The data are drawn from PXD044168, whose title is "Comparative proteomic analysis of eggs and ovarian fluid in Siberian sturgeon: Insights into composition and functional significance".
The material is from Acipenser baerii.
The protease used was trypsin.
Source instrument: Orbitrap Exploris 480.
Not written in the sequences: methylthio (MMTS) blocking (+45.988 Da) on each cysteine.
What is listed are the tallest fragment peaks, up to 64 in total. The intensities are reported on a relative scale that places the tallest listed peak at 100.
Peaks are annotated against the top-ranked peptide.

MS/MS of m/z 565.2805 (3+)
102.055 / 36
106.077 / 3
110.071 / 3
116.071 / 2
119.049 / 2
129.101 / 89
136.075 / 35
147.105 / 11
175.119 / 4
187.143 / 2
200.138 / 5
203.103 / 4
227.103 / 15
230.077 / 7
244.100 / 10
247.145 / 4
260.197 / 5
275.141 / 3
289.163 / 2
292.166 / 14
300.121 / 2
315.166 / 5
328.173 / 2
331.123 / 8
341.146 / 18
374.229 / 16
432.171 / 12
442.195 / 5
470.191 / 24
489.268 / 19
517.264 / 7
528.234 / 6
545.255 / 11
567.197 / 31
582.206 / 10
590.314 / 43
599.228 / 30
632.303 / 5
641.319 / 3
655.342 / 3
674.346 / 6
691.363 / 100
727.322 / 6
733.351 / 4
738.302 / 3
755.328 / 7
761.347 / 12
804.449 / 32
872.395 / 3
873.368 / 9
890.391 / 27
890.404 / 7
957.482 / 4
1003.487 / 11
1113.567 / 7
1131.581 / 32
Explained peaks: [(260.197, "y2"), (489.268, "y4"), (590.314, "y5"), (691.363, "y6"), (804.449, "y7"), (292.166, "b2"), (632.303, "b5"), (761.347, "b6"), (890.391, "b7"), (129.101, "y1-H2O"), (275.141, "b2-NH3"), (873.368, "b7-NH3"), (733.351, "a6"), (203.103, "internal TT"), (227.103, "internal PE"), (230.077, "internal DN"), (331.123, "internal TDN"), (341.146, "internal PEN"), (432.171, "internal TTDN"), (470.191, "internal PENE"), (599.228, "internal PENEE"), (102.055, "Imm-E"), (136.075, "Imm-Y")]
Interpretation: YKPENEEITTDNIK (prob. 99%)
Formula: C73H116N18O28
Calculated monoisotopic mass: 1692.8206 Da
Precursor mass error: -0.6 ppm
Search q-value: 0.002
Order not shown by the fragments: Y1-K2, P3-N5, D11-N12, I13-K14